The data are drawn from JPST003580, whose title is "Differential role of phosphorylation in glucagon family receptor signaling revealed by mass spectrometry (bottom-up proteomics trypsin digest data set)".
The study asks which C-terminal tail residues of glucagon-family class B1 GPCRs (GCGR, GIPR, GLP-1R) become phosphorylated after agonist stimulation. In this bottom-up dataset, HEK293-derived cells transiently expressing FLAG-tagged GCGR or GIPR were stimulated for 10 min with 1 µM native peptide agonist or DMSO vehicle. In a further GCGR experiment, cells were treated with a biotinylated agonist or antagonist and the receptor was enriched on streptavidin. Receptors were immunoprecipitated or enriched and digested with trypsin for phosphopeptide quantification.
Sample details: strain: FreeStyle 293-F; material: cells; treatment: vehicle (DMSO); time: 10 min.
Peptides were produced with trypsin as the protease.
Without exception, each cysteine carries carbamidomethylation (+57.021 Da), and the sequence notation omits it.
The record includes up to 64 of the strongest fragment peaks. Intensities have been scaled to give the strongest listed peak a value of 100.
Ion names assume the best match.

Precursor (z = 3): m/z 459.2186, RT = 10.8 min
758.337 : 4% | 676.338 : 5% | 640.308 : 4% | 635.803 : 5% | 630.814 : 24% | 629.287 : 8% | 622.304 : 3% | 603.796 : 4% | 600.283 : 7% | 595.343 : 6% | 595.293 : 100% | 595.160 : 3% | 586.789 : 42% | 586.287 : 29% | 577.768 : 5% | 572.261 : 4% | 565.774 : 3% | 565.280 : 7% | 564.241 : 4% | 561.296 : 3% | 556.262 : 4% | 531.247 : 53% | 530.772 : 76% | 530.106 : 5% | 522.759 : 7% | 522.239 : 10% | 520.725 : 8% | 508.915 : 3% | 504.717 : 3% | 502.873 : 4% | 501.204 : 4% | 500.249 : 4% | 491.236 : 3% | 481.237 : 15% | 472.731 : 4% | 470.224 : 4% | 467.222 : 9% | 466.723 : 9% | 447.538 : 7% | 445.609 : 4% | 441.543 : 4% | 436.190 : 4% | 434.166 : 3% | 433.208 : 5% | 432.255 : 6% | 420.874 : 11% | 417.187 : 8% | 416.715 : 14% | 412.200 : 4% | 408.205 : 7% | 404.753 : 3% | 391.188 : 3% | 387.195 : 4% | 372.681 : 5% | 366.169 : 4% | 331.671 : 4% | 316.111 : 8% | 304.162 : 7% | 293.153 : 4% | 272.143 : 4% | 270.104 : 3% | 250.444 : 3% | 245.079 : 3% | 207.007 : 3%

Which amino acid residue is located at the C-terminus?
Lysine [K].

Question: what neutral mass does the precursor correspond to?
1374.634 Da, obtained as 3 × (m/z − 1.00728).

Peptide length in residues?
Residue count: 11.

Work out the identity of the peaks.
316.111 (b3) | 408.205 (y6-NH3++) | 416.715 (y6++) | 420.874 (y10+++) | 432.255 (y3) | 481.237 (y7++) | 500.249 (internal VERD) | 530.772 (y8++) | 561.296 (y4) | 586.287 (y9-H2O++) | 595.293 (y9++) | 622.304 (y10-NH3++) | 630.814 (y10++)

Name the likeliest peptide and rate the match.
{"DAEVERDEERK": "99%"}